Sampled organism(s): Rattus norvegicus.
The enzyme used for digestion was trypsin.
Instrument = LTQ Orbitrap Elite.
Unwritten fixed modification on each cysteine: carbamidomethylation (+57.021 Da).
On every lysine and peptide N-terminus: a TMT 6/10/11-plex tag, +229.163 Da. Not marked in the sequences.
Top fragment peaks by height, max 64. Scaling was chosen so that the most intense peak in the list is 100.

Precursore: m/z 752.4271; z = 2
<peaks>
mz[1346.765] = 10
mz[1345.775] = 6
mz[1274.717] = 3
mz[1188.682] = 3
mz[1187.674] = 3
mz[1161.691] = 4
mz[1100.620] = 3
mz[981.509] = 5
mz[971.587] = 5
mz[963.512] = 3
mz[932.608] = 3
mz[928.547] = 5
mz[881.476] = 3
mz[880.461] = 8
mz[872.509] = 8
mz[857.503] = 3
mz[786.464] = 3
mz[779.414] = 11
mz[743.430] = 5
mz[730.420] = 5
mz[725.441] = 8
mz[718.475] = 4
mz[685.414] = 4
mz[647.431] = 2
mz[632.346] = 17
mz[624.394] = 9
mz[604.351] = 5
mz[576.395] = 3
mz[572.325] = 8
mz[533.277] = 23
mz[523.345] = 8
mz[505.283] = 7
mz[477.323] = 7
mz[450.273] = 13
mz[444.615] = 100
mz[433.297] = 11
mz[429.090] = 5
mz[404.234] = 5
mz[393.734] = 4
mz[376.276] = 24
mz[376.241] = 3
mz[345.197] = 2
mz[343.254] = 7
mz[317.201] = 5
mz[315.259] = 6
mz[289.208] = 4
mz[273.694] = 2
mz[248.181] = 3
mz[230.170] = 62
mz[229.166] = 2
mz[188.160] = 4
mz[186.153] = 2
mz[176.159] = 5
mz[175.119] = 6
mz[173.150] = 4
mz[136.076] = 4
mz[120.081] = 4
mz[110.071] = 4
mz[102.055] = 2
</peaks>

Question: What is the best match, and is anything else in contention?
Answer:
1. SSEVFTTFK [firm, 99%]

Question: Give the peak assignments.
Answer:
376.276  y1
523.345  y2
624.394  y3
725.441  y4
872.509  y5
1100.620  y7
317.201  b1
404.234  b2
533.277  b3
632.346  b4
779.414  b5
880.461  b6
981.509  b7
289.208  a1
376.241  a2
505.283  a3
604.351  a4
102.055  imm. E
120.081  imm. F
230.170  whole tag

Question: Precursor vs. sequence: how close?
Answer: The calculated value is m/z 752.4266, and the resulting error is +0.7 ppm.

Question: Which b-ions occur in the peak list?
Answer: b1, b2, b3, b4, b5, b6 and b7.

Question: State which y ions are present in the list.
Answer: y1, y2, y3, y4, y5 and y7.